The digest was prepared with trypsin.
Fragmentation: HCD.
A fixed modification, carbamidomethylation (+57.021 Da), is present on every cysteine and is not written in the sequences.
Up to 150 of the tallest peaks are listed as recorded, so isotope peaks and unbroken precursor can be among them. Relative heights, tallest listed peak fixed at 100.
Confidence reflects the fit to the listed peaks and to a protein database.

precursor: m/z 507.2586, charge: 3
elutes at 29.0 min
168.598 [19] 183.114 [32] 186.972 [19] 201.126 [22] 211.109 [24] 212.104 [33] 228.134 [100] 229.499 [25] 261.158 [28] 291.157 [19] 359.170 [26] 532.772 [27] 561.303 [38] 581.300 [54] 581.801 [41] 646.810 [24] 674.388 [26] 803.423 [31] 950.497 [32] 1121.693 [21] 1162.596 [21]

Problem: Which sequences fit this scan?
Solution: LNMPNFELGKDNK [99%]

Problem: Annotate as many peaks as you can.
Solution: b2-NH3 = 211.109, int(PN) = 212.104, b2 = 228.134, y2 = 261.158, b3 = 359.170, y9++ = 532.772, y5 = 561.303, y10++ = 581.300, y10++ M+1 = 581.801, y11++ = 646.810, y6 = 674.388, y7 = 803.423, y8 = 950.497

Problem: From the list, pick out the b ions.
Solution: b2 and b3.

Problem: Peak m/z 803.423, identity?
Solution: At m/z 803.423: y7, corresponding to the last 7 residues (ELGKDNK), charge 1+.

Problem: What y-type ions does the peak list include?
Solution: y2, y5, y6, y7, y8, y9, y10 and y11.

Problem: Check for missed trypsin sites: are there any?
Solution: Yes, 1: after K10.